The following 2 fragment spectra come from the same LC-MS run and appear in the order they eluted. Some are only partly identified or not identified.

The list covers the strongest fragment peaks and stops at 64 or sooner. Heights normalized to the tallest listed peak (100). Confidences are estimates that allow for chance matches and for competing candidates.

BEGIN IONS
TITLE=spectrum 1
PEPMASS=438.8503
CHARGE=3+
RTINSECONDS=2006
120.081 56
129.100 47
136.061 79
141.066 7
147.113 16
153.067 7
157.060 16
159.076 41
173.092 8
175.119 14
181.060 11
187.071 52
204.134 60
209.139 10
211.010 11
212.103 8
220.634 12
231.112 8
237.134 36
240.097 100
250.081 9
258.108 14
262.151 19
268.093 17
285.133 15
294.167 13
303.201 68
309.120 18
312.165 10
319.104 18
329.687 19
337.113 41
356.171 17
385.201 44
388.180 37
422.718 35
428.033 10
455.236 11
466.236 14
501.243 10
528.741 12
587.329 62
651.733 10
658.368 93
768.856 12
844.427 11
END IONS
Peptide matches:
1. ES[+79.9663]SSGEAFHVGK: tentative
2. ESS[+79.9663]SGEAFHVGK: doubtful
The peaks do not settle the modification site.
Source protein: Alpha-2-HS-glycoprotein (AHSG, P12763)
Identified fragments (best match): 120.08: imm. F; 129.10: y1-H2O; 147.11: y1; 159.08: int(GE-CO); 187.07: int(GE); 204.13: y2; 209.14: int(HV-CO); 220.63: y4^2; 237.13: int(HV); 240.10: int(GEA-H2O); 258.11: int(GEA); 285.13: int(FH); 294.17: y5^2; 303.20: y3; 329.69: y6^2; 356.17: int(AFH); 385.20: y7-H2O^2; 422.72: y8^2; 455.24: int(AFHV); 466.24: y9^2; 501.24: y10-NH3^2; 587.33: y5; 658.37: y6; 844.43: y8

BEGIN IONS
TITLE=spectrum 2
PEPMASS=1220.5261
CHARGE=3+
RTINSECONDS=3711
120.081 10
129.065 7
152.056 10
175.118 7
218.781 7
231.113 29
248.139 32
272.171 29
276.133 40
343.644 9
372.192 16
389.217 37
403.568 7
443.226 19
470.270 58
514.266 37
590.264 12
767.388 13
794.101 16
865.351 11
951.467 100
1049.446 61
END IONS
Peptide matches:
1. QFIAAQNLGPASGHGT[+79.9663]PASS[+79.9663]PSSSSLPSPMS[+79.9663]PTPR: doubtful
2. QFIAAQNLGPAS[+79.9663]GHGTPASS[+79.9663]PSSSSLPSPMS[+79.9663]PTPR: doubtful
The peaks do not settle the modification site.
Identified fragments (best match): 120.08: imm. F; 175.12: y1; 248.14: a2; 272.17: y2; 276.13: b2; 372.19: b3-NH3; 389.22: b3; 443.23: b4-NH3; 470.27: y4; 514.27: b5-NH3; 767.39: y7-H3PO4; 951.47: y9-H3PO4; 1049.45: y9

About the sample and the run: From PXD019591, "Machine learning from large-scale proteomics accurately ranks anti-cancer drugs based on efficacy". Sample origin: Homo sapiens. Sample details: material: cancer cell line. Cleaved with trypsin. Instrument | Q Exactive Plus.